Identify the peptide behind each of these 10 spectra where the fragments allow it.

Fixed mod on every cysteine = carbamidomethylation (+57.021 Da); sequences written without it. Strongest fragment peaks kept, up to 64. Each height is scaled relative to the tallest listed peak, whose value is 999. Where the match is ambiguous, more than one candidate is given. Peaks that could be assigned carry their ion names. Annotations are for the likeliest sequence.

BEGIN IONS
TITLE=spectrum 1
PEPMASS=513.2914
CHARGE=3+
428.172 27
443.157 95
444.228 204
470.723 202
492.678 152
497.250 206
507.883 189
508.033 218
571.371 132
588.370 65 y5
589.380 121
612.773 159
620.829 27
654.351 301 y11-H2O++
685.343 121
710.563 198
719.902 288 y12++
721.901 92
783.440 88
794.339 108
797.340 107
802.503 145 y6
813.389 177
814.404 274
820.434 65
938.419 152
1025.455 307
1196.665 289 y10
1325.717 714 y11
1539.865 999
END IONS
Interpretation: VLEGHAEK(+86.04)EALKK
Est. probability: 0.35
Other possibilities: none

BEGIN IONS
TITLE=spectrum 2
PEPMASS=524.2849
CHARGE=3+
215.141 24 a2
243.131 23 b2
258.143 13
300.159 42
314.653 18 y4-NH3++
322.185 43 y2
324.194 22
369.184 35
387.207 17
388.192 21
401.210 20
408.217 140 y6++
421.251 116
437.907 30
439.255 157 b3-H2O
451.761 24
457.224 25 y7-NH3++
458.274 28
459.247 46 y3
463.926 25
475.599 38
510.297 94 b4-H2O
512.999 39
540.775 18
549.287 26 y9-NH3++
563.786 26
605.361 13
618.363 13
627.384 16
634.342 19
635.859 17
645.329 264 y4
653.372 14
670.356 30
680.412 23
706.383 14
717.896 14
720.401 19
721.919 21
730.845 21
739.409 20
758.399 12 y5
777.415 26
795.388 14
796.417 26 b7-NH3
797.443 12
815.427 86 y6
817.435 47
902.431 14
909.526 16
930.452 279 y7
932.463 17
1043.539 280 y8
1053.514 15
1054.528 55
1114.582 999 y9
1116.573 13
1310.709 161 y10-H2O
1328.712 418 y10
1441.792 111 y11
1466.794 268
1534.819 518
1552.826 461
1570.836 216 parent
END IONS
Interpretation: ELK(+86.04)ALDGLWHFR
Est. probability: 0.90
Other possibilities: none

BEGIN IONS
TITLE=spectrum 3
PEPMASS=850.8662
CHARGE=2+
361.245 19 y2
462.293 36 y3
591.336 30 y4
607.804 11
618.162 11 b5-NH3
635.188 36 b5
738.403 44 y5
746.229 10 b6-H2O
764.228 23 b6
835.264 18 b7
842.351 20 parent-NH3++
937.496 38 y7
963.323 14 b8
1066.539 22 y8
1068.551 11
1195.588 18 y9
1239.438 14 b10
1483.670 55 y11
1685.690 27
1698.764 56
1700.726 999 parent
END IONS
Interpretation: GCCQEEAQFETK(+86.04)K
Est. probability: 0.90
Other possibilities: none

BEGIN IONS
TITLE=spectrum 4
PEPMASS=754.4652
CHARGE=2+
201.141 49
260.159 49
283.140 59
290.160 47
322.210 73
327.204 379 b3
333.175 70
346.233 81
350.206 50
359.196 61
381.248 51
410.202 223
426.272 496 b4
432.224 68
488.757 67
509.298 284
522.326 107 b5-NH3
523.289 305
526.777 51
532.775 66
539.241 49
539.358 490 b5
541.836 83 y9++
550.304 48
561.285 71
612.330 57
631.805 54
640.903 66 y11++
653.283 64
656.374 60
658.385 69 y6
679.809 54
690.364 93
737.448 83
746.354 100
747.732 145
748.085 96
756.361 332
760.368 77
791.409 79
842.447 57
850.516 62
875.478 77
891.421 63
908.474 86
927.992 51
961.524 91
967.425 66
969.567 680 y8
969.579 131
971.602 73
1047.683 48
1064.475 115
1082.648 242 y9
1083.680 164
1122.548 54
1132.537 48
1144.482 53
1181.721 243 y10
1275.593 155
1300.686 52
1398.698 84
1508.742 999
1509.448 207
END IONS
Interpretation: NLVVIPK(+86.04)SVTPVR
Est. probability: 0.30
Other possibilities: none

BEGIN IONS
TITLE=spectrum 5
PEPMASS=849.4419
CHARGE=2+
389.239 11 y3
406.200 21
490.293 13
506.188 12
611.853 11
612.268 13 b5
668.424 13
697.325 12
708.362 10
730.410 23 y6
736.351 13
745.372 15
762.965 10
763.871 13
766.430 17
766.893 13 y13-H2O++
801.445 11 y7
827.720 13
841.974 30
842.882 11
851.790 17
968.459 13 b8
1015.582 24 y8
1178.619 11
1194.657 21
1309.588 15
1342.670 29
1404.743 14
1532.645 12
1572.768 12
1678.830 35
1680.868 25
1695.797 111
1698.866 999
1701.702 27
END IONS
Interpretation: FFETSAK(+86.04)ANINIEK
Est. probability: 0.40
Other possibilities: none

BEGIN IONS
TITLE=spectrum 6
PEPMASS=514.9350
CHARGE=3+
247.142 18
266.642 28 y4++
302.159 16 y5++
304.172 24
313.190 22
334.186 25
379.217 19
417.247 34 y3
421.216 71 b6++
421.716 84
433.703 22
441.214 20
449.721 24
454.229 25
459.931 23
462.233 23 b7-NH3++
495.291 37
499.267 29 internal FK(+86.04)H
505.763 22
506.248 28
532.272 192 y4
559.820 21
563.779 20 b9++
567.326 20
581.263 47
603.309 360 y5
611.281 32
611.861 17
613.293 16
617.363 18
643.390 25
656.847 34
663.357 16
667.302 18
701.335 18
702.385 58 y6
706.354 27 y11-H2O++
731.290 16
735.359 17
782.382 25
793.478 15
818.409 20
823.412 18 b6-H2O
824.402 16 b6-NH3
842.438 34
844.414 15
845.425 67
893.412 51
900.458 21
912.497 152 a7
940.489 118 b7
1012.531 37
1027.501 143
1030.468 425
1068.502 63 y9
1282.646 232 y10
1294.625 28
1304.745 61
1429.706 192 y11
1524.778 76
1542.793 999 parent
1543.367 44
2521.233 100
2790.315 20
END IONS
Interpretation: LFK(+86.04)HNDVADLER
Est. probability: 0.90
Other possibilities: none

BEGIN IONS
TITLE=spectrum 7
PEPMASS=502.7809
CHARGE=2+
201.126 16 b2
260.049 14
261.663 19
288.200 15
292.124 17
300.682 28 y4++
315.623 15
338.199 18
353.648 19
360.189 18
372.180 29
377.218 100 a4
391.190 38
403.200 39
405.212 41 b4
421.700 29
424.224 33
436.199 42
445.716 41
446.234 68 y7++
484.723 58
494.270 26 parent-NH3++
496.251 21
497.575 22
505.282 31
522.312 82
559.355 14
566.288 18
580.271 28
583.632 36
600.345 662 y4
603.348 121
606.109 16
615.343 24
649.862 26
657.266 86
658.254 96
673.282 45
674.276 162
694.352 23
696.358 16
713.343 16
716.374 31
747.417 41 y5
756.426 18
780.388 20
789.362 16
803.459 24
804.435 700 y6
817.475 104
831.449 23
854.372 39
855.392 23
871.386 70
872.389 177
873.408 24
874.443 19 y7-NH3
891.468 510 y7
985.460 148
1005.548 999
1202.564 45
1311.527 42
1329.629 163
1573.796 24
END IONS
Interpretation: ISGFPK(+86.04)NR
Est. probability: 0.85
Other possibilities: none

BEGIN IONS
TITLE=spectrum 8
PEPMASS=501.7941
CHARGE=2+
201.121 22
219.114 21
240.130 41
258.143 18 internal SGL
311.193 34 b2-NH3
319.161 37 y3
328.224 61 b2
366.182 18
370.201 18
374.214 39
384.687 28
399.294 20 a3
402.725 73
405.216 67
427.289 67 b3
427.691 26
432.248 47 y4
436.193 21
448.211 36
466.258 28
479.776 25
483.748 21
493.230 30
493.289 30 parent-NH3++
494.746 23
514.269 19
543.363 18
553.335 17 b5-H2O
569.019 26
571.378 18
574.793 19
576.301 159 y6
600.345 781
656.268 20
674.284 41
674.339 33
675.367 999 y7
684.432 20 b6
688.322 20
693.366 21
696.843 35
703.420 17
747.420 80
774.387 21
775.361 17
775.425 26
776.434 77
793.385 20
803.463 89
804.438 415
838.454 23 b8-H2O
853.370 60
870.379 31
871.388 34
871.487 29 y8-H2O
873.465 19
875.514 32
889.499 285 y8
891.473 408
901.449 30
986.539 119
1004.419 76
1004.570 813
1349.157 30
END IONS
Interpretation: IK(+86.04)VSGLGDK
Est. probability: 0.90
Other possibilities: none

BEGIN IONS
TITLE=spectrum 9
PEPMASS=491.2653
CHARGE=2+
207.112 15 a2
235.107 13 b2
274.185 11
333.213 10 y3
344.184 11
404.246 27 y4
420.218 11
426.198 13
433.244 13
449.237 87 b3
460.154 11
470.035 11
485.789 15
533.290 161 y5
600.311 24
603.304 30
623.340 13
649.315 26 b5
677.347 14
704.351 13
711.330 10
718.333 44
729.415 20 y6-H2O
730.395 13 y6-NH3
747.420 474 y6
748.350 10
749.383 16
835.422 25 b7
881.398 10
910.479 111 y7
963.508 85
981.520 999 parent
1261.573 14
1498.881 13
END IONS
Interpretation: AYK(+86.04)EAVSK
Est. probability: 0.90
Other possibilities: none

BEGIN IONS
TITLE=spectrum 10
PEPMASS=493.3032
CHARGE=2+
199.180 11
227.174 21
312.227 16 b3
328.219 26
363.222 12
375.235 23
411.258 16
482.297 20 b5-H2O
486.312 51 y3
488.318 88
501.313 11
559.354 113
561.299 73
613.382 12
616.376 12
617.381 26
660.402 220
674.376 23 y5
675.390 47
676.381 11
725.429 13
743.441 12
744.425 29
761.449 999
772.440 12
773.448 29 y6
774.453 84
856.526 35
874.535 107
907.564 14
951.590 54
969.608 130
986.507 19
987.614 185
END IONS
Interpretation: VLVSTK(+86.04)PR
Est. probability: 0.30
Other possibilities: LVVLGSGGVGK - 0.25

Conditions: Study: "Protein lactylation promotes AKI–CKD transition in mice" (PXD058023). Species sampled: Mus musculus. The proteins underwent trypsin digestion. Instrument used: timsTOF Pro. Multiply charged fragments may be listed at their singly charged m/z, since the data were charge-deconvoluted.